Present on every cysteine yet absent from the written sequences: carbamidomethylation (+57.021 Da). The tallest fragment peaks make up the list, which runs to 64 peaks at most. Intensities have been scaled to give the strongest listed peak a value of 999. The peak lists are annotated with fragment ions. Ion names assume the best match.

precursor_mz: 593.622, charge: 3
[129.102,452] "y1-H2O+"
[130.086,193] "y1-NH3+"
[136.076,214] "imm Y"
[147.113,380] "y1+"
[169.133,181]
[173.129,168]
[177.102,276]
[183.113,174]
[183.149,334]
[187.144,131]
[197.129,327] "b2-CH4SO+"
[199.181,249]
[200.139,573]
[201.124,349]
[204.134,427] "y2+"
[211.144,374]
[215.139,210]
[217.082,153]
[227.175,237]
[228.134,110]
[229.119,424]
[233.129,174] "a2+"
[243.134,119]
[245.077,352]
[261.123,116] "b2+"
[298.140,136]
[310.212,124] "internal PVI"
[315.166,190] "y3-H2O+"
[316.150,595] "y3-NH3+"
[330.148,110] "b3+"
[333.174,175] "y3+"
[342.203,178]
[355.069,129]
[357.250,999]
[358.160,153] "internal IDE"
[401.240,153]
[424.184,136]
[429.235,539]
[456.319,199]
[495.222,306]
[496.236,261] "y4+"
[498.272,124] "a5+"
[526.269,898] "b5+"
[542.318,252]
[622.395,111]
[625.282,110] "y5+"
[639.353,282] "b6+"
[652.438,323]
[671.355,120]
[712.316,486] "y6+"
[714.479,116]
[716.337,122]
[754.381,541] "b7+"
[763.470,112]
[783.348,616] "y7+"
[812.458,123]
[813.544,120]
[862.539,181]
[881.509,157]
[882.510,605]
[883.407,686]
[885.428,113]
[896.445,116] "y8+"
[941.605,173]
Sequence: M(ox)LS(-h2o)PVIDELASEYEGK
How sure: 80%
Runners-up: something else (20%)
Neutral mass: 1777.844 Da

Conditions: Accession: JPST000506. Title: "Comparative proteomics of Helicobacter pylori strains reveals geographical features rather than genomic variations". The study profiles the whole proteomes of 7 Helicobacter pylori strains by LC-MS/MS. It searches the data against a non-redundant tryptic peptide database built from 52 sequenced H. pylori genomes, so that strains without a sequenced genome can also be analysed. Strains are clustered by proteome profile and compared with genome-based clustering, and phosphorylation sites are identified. Conditions of this sample: organism: Helicobacter pylori. Protease for the digest: trypsin.